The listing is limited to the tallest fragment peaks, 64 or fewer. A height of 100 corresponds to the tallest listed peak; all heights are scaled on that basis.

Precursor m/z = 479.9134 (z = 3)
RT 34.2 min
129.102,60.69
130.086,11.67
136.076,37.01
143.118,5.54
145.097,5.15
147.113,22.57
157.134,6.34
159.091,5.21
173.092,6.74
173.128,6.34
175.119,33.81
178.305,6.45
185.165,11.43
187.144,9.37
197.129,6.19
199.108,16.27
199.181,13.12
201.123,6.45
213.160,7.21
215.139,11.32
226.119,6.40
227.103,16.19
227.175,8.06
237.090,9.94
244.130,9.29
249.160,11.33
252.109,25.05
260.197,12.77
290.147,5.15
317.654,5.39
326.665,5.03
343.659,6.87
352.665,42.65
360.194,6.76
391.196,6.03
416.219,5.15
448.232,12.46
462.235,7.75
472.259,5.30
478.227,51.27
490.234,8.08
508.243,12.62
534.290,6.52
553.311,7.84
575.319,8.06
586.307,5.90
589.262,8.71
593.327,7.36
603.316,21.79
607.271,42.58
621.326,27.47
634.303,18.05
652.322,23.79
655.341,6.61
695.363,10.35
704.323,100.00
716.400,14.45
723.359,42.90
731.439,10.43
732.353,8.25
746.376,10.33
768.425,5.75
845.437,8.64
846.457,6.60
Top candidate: DKYTILPESTDR [high]
Modified residues: none
Formula: C62H100N16O23
Bond coverage: 9 of 11
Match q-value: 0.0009
Fragment assignments: 136.08 (Y immonium) | 175.12 (y1) | 187.14 (int. TI-CO) | 197.13 (int. TI-H2O) | 199.18 (int. IL-CO) | 215.14 (int. TI) | 226.12 (b2-H2O) | 227.10 (b2-NH3) | 227.18 (int. IL) | 244.13 (b2) | 290.15 (y2) | 343.66 (y6-H2O^2) | 352.67 (y6^2) | 391.20 (y3) | 478.23 (y4) | 490.23 (b4-H2O) | 508.24 (b4) | 589.26 (y5-H2O) | 603.32 (b5-H2O) | 607.27 (y5) | 621.33 (b5) | 704.32 (y6) | 716.40 (b6-H2O)

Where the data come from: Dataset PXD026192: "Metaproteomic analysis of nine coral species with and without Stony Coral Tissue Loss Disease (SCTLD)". Metaproteomic survey of the coral holobiont in nine reef-building coral species sampled as apparently healthy colonies or colonies with Stony Coral Tissue Loss Disease (SCTLD), to find molecular traits of disease progression shared across species. The runs here cover six species. enzyme=trypsin. Instrument | Orbitrap Fusion Lumos.